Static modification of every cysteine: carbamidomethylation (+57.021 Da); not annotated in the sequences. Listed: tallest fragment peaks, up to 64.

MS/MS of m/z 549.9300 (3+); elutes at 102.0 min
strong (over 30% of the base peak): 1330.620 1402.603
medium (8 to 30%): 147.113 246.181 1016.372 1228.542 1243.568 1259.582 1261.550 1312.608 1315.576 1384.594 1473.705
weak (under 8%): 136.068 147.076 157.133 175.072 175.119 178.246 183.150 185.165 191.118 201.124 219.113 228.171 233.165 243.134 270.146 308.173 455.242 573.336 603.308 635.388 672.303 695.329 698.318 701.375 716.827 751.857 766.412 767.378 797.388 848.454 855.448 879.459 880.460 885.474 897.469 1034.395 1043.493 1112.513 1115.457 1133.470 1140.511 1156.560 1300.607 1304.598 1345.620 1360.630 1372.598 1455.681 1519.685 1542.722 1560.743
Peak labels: none
Likeliest peptide: no peptide assigned

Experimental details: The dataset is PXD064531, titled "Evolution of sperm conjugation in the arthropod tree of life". Recorded for this sample: organism: Cuerna striata; material: spermatostyles (pooled from several males); extract: SDS-PAGE gel slice, in-gel tryptic digest; fraction: gel slice 3. Proteolysis was carried out with trypsin. Acquired on Orbitrap Fusion Lumos.